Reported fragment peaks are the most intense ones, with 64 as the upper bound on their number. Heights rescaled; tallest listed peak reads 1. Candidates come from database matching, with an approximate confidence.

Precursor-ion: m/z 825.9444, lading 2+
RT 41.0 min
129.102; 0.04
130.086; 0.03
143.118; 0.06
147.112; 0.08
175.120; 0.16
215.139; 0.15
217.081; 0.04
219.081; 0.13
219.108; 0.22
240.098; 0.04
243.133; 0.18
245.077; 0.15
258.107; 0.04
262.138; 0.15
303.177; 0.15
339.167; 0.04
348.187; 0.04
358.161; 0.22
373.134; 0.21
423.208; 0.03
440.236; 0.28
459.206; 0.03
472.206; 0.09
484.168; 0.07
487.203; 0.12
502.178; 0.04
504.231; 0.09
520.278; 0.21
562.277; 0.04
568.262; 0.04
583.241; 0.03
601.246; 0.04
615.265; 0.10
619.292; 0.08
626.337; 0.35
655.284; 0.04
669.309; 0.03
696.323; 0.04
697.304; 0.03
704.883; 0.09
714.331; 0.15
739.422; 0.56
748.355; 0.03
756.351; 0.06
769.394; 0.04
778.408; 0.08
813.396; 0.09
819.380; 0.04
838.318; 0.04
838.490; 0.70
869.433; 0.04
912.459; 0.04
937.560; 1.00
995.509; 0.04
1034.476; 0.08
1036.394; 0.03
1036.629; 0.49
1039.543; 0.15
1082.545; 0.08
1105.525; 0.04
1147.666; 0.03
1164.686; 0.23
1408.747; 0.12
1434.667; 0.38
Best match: LEDEQVVVLK[Carboxymethyl]HQR, 75%
Precursor neutral mass: 1649.874 Da
Peaks accounted for:
175.120,y1+
303.177,y2+
440.236,y3+
626.337,y4+
739.422,y5+
838.490,y6+
937.560,y7+
1036.629,y8+
1164.686,y9+
1408.747,y11+
704.883,y11++
769.394,y12++
243.133,b2+
358.161,b3+
487.203,b4+
615.265,b5+
714.331,b6+
813.396,b7+
912.459,b8+
423.208,y3-NH3+
1147.666,y9-NH3+
696.323,b6-H2O+
697.304,b6-NH3+
215.139,a2+
459.206,a4+
217.081,ED-CO internal
240.098,EQ-H2O internal
245.077,ED internal
258.107,EQ internal
373.134,DEQ internal
472.206,DEQV internal
502.178,EDEQ internal

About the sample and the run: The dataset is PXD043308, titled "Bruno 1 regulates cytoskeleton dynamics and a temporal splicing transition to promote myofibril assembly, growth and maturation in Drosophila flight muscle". Species: Drosophila melanogaster. Experimental condition: material: flight muscle. The digesting enzyme was trypsin. Fragmentation was carried out by HCD, with Q Exactive HF as the instrument.